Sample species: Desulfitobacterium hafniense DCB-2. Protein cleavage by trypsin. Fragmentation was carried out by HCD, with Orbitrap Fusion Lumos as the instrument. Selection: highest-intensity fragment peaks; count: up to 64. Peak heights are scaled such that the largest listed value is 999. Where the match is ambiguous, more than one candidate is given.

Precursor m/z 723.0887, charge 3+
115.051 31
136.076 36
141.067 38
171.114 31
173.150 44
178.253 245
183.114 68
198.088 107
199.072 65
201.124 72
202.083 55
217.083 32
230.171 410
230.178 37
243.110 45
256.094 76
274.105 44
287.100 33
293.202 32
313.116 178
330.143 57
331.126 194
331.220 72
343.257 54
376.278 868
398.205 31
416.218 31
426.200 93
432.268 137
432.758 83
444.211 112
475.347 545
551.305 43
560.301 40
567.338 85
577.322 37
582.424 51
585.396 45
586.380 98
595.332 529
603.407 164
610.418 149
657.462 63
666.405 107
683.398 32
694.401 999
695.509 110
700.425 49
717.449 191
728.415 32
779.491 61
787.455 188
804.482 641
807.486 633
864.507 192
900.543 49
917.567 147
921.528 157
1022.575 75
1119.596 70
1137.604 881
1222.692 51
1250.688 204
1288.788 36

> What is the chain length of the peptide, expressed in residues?
Number of residues: 16.

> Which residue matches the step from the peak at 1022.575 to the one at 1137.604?
That is a gap of 115.029, so it matches aspartate (D) (residue mass 115.027).

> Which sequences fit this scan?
{"[TMT6plex]-TTYVLGGTDLISNQVK[TMT6plex]": "near certain"}

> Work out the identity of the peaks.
{"115.051": "internal-GG", "136.076": "immonium Y", "171.114": "internal-LG", "183.114": "internal-IS-H2O", "199.072": "internal-TD-H2O", "201.124": "internal-IS", "202.083": "internal-SN", "217.083": "internal-TD", "230.171": "tag ion", "243.110": "internal-NQ", "256.094": "internal-GTD-H2O", "274.105": "internal-GTD", "330.143": "internal-SNQ", "331.126": "internal-GGTD", "331.220": "b1", "376.278": "y1", "432.268": "b2", "475.347": "y2", "567.338": "a3", "577.322": "b3-H2O", "585.396": "y3-H2O", "586.380": "y3-NH3", "595.332": "b3", "603.407": "y3", "666.405": "a4", "694.401": "b4", "700.425": "y4-NH3", "717.449": "y4", "779.491": "a5", "787.455": "y5-NH3", "804.482": "y5", "807.486": "b5", "864.507": "b6", "900.543": "y6-NH3", "917.567": "y6", "921.528": "b7", "1022.575": "b8", "1119.596": "b9-H2O", "1137.604": "b9", "1222.692": "a10", "1250.688": "b10"}

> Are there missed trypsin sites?
None present.

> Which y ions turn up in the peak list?
y1, y2, y3, y4, y5 and y6.

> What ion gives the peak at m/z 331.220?
That's b1 at m/z 331.220, in other words the first residue (T), charge 1+.

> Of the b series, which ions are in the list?
b1, b2, b3, b4, b5, b6, b7, b8, b9 and b10.